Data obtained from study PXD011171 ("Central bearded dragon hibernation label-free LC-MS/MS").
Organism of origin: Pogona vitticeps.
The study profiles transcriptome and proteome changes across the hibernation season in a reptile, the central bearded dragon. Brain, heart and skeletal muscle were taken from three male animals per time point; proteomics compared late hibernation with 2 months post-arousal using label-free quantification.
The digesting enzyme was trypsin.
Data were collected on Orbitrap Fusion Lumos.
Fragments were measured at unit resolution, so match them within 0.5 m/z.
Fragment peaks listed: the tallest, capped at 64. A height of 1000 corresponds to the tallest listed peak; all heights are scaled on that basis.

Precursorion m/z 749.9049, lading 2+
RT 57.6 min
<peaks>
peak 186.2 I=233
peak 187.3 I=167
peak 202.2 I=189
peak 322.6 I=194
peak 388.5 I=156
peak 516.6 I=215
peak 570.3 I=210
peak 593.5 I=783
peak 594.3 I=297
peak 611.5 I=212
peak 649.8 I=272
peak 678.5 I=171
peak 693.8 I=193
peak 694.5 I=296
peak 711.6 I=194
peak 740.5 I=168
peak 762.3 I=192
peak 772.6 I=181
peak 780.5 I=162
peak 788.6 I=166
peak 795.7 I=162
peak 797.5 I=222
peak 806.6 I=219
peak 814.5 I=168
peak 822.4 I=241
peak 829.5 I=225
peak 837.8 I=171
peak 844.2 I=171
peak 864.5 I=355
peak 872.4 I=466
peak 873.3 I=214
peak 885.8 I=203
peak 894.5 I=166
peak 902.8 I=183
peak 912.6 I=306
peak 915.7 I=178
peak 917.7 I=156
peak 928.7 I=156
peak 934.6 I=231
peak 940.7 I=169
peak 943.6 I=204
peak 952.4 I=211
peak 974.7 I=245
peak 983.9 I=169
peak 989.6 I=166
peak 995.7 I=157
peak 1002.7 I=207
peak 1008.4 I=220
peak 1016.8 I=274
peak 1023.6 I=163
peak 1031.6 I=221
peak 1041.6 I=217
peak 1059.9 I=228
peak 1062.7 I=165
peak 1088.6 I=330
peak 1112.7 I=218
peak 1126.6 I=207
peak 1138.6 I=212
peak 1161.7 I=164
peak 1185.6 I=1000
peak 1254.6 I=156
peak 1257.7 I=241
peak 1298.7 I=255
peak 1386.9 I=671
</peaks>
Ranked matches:
#1 SLLPGPQQLQDFR, probability 0.99
Elemental formula: C67H107N19O20
Calculated mass: 1497.7940 Da
Protein match: E1 ubiquitin-activating enzyme (UBA1, A0A6J0U4P9)
Residues: 832-844
Taxon: Pogona vitticeps
Residues whose order the peaks leave open: S1-L2, P6-Q7, L9-Q10, D11-R13
Peak labels: 678.5 y5; 806.6 y6; 1031.6 y8; 1088.6 y9; 1185.6 y10; 593.5 y10²⁺; 1298.7 y11; 1062.7 b10; 917.7 b9-NH3; 934.6 b9 or y7